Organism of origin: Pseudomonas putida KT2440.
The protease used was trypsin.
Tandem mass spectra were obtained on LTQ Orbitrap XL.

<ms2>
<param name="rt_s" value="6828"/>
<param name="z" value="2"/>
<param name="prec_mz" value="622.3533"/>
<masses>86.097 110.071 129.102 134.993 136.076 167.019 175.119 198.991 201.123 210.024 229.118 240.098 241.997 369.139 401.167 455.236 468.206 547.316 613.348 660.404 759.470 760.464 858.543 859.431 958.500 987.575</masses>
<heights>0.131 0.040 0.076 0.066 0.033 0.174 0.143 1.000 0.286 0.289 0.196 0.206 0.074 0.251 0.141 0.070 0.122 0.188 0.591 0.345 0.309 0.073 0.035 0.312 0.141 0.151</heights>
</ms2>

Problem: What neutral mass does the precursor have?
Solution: 1242.692 Da, obtained as 2 × (m/z − 1.00728).

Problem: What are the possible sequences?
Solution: QQEVVLSATLR
Assignment confidence: very high, 99%

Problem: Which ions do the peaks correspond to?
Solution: 86.097 = immonium L/I; 175.119 = y1; 201.123 = int(LS); 229.118 = int(EV); 240.098 = b2-NH3; 369.139 = b3-NH3; 468.206 = b4-NH3; 547.316 = y5; 613.348 = p-H2O^2+; 660.404 = y6; 759.470 = y7; 858.543 = y8; 987.575 = y9

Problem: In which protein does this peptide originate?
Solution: Uncharacterized protein (PP_5477, A0A140FW30), residues 89 to 99.

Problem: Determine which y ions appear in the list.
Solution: y1, y5, y6, y7, y8 and y9.